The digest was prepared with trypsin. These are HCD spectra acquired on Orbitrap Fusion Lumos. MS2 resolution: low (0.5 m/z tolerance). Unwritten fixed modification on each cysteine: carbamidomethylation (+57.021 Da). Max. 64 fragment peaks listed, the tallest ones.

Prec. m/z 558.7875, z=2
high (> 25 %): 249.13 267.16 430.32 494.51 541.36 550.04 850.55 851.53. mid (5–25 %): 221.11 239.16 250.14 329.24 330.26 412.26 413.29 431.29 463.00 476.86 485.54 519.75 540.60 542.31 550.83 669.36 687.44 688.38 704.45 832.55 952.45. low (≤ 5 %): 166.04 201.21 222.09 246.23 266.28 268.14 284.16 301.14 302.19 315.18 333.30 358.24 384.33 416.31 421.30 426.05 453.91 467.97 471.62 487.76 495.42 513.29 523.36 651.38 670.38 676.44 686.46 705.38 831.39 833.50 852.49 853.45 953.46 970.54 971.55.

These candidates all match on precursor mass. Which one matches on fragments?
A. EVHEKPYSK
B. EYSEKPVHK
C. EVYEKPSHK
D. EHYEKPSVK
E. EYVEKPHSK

D, i.e. EHYEKPSVK. Matched ions (b and y): 4 for A, 6 for B, 6 for C, 10 for D and 5 for E.

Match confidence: firm, 99%
Identified fragments: 239.16 a2, 246.23 y2, 249.13 b2-H2O, 267.16 b2, 315.18 y3-H2O, 333.30 y3, 412.26 b3-H2O, 430.32 y4, 431.29 y4 13C, 485.54 y8-H2O^2, 494.51 y8^2, 541.36 b4-H2O or y5-NH3, 550.04 prec-H2O^2, 669.36 b5-H2O, 687.44 y6, 688.38 y6 13C, 832.55 y7-H2O, 850.55 y7, 851.53 y7 13C, 952.45 b8-H2O